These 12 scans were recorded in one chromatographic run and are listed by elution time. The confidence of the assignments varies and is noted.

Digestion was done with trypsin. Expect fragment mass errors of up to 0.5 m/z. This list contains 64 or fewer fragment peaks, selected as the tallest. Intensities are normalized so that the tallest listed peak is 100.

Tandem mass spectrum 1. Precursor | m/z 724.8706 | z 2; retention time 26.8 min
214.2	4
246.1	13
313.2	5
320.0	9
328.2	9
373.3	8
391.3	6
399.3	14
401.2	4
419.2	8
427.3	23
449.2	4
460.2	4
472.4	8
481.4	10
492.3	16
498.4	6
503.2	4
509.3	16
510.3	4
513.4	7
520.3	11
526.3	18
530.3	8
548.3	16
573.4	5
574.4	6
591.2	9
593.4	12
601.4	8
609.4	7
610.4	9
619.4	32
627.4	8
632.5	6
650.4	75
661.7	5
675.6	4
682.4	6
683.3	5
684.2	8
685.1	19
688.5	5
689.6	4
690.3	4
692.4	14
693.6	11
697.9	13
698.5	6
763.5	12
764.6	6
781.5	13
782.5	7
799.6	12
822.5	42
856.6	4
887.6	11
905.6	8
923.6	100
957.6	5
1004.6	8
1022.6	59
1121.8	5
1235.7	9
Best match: (+27.99)-GKNVVTTAGTTSER
Posterior probability: 0.65
Not ruled out: GK(+27.99)NVVTTAGTTSER (prob. 0.25)
Too few site-determining ions to place the modification firmly.
Assignments for the leading candidate:
mz,ion
214.2,b2
328.2,b3
373.3,y3-18
391.3,y3
399.3,a4
427.3,b4
492.3,y4
498.4,a5
509.3,b5-17
510.3,b5-17 13C
526.3,b5
573.4,b12^2
593.4,y5
609.4,b6-18
610.4,b6-17
627.4,b6
632.5,y6-18
650.4,y6
682.4,y13^2
781.5,b8-18
799.6,b8
822.5,y8
856.6,b9
905.6,y9-18
923.6,y9
957.6,b10
1004.6,y10-18
1022.6,y10
1121.8,y11
1235.7,y12

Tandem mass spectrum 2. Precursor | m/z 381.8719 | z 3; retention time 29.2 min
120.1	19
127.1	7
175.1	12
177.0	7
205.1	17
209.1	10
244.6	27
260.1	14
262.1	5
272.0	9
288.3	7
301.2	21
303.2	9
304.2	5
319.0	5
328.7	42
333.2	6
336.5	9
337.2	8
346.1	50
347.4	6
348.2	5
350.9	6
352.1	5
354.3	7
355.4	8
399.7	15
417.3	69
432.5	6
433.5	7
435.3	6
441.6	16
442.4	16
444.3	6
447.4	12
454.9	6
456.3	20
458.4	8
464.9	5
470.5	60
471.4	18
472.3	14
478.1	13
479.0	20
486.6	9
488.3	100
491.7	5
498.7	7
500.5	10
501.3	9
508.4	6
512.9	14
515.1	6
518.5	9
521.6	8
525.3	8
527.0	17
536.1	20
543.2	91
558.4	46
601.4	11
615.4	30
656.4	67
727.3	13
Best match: K(+27.99)ADEALAAAQK
Posterior probability: 0.20
Not ruled out: (+27.99)-KADEALAAAQK (prob. 0.20); another sequence or form (prob. 0.60)
Too few site-determining ions to place the modification firmly.
Assignments for the leading candidate:
mz,ion
209.1,y4^2
244.6,y5^2
301.2,y6^2
328.7,b6^2
346.1,y3
399.7,b8^2
417.3,y4
435.3,b9^2
488.3,y5
543.2,b5
601.4,y6
656.4,b6
727.3,b7

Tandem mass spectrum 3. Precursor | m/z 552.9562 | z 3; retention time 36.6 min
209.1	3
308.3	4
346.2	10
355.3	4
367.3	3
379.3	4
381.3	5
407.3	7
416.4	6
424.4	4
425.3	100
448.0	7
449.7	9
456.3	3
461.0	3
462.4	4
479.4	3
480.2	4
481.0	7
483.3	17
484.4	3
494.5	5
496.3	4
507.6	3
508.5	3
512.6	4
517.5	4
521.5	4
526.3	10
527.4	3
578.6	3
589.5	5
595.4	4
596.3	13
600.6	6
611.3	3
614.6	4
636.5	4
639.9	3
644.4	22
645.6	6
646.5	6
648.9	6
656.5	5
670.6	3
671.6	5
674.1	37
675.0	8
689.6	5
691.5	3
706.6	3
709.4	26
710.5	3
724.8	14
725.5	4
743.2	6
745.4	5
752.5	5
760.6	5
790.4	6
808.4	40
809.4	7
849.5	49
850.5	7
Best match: HAASLN(+0.98)GGVPGVLHGNR
Posterior probability: 0.98
Order not shown by the fragments: H1-A2, A3-S4, G11-V12, G15-R17
Assignments:
mz,ion
209.1,b2
346.2,y3
367.3,b4
425.3,y8^2
480.2,b5
483.3,y4
484.4,y4 13C
595.4,b6
596.3,y5
709.4,b8
710.5,b8 13C
724.8,y15^2
752.5,y7
808.4,b9
809.4,b9 13C
849.5,y8
850.5,y8 13C

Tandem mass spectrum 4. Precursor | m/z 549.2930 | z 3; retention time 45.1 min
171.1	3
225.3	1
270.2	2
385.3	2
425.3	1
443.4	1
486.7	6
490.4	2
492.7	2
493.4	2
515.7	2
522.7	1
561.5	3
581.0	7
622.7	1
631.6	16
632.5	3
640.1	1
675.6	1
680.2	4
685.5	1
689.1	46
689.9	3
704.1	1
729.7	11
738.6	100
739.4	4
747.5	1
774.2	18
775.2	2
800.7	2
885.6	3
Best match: no peptide assigned

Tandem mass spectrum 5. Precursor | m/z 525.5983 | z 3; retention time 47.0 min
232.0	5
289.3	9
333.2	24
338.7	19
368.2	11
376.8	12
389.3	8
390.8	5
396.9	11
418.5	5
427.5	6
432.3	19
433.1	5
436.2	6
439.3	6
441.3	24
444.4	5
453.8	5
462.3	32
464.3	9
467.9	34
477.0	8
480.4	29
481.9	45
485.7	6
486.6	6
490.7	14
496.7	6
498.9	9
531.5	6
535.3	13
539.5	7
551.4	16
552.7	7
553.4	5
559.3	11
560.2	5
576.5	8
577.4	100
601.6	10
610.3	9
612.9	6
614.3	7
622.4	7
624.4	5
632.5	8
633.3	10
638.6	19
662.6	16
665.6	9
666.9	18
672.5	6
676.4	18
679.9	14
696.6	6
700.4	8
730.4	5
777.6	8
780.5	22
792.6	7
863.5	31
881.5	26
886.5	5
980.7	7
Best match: ELLTHGFTVDE(+14.02)SGR
Posterior probability: 0.50
Not ruled out: ELLTHGFTVDESGR(+14.02) (prob. 0.30); another sequence or form (prob. 0.20)
Too few site-determining ions to place the modification firmly.
Assignments for the leading candidate:
mz,ion
338.7,y6^2
389.3,y7^2
441.3,b8-18^2
444.4,y4-18
462.3,y4
559.3,y5-18
560.2,y5-18 13C
576.5,b5-18
577.4,y5
601.6,y11-18^2
610.3,y11^2
633.3,b6-18
666.9,y12^2
672.5,b12^2
676.4,y6
777.6,y7
780.5,b7-18
881.5,b8-18

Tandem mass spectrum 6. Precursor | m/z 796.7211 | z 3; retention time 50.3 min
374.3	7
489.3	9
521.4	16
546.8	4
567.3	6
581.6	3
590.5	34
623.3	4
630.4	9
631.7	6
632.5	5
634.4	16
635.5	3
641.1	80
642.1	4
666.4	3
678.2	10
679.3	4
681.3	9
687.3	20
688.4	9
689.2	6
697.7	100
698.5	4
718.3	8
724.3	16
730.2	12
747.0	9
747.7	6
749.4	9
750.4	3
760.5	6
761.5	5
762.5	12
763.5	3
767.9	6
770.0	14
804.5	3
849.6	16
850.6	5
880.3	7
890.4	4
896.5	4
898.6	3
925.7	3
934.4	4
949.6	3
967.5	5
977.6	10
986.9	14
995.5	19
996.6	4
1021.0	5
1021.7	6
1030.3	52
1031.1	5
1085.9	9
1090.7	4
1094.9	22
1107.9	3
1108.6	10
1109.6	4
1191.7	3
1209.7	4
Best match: SLESGRC(+47.98)DVLTSDKSQLFAQR
Posterior probability: 0.85
Not ruled out: another sequence or form (prob. 0.15)
Order not shown by the fragments: S1-L2, G5-R6, S12-D13, A19-R21
Assignments:
mz,ion
374.3,y3
489.3,y8^2 or b9-18^2
521.4,y4
590.5,y10^2
630.4,b6
634.4,y5
635.5,y5 13C
641.1,y11^2
687.3,y18^3
697.7,y12^2
730.2,y19^3
747.0,y13^2
762.5,y6
763.5,y6 13C
804.5,y14^2
849.6,y7
850.6,y7 13C
896.5,b8
977.6,y8
986.9,y17^2
995.5,b9
996.6,b9 13C
1030.3,y18^2
1094.9,y19^2
1108.6,b10
1109.6,b10 13C
1209.7,b11

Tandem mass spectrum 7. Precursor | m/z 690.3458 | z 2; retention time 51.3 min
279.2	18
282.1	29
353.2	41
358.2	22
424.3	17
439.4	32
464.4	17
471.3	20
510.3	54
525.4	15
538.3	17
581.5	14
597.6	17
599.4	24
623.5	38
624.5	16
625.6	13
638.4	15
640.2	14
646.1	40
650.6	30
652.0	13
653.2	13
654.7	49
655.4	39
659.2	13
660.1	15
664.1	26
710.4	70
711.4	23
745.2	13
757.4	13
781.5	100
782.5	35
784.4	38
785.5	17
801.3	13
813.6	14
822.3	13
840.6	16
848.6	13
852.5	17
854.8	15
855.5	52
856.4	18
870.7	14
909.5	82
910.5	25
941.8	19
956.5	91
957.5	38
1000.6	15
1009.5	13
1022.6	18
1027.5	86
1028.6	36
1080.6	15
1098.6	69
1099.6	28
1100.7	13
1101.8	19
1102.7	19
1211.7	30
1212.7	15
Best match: APLAATAN(+0.98)MYLDK
Posterior probability: 0.90
Order not shown by the fragments: N8-M9, Y10-K13
Assignments:
mz,ion
282.1,b3
353.2,b4
424.3,b5
525.4,b6
538.3,y4
654.7,y12^2
784.4,y6
785.5,y6 13C
855.5,y7
856.4,y7 13C
956.5,y8
957.5,y8 13C
1009.5,y9-18
1027.5,y9
1028.6,y9 13C
1080.6,y10-18
1098.6,y10
1099.6,y10 13C
1211.7,y11
1212.7,y11 13C

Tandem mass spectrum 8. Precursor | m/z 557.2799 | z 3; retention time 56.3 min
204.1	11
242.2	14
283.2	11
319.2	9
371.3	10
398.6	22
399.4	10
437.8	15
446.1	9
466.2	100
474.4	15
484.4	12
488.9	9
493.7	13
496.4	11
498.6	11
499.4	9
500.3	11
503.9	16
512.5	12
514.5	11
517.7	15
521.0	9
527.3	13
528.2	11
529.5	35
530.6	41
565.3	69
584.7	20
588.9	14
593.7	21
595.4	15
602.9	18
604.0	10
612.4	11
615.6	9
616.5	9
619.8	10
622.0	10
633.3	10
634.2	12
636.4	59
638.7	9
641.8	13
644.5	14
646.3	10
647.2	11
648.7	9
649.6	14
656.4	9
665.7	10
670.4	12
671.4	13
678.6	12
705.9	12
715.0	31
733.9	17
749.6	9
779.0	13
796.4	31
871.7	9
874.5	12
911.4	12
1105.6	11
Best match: IKIE(+14.02)NFDC(+57.02)AVFDGK
Posterior probability: 0.75
Not ruled out: another sequence or form (prob. 0.25)
Assignments:
mz,ion
204.1,y2
242.2,b2
283.2,y5^2
319.2,y3
398.6,y7^2
437.8,b7^2
466.2,y4
517.7,b8^2
529.5,y9^2
565.3,y5
602.9,b10^2
612.4,b5
636.4,y6
715.0,y12^2
733.9,b12^2
779.0,y13^2
796.4,y7
874.5,b7
911.4,y8
1105.6,b9

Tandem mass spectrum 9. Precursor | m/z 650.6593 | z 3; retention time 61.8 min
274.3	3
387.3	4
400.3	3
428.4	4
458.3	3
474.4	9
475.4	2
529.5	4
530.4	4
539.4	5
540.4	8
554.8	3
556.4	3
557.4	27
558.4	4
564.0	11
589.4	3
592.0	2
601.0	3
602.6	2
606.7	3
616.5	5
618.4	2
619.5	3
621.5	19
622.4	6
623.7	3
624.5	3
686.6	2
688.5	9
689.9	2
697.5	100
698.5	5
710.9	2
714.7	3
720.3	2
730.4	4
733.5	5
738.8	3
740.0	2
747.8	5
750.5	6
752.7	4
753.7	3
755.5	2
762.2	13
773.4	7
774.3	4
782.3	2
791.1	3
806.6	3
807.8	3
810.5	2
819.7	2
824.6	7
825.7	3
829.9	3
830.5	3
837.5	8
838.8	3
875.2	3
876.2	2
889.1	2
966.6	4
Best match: no peptide assigned

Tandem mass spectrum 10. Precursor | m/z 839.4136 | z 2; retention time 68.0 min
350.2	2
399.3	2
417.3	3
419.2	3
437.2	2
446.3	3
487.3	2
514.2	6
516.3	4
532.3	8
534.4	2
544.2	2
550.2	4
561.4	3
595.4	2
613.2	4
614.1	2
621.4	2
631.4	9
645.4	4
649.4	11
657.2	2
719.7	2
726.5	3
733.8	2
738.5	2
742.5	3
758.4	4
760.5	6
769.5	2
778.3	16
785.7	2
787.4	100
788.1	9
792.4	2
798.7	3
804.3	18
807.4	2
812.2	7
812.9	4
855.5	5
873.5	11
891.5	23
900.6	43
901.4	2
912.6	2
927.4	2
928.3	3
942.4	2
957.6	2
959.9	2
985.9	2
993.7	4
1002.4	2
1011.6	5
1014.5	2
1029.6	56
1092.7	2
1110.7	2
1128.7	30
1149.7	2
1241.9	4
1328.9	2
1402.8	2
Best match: unidentified

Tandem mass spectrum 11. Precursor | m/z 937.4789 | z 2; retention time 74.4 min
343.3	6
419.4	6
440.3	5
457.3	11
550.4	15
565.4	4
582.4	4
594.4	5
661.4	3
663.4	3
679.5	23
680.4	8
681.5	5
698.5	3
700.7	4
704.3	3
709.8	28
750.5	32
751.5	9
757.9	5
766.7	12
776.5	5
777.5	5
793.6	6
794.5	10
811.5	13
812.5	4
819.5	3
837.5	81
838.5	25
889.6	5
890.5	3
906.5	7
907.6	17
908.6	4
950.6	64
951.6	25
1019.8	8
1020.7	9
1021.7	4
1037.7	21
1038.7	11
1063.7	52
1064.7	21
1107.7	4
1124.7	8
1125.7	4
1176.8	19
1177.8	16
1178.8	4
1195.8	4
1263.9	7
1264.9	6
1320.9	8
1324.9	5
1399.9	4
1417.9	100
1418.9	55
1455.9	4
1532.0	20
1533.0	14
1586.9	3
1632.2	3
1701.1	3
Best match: unidentified

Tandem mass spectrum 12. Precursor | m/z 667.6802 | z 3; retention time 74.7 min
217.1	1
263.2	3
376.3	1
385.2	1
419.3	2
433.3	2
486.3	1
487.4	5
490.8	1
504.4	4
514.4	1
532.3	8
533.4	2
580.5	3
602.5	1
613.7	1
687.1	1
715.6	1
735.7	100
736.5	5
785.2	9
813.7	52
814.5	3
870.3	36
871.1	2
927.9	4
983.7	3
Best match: FN(+0.98)IGVPFLEHMLDQIAR
Posterior probability: 0.95
Order not shown by the fragments: P6-E9, H10-D13, Q14-R17
Assignments:
mz,ion
263.2,b2
376.3,b3
433.3,b4
487.4,y4
504.4,a5
532.3,b5
533.4,b5 13C
580.5,y15^3
735.7,y12^2
785.2,y13^2
813.7,y14^2
870.3,y15^2
927.9,y16^2
983.7,y8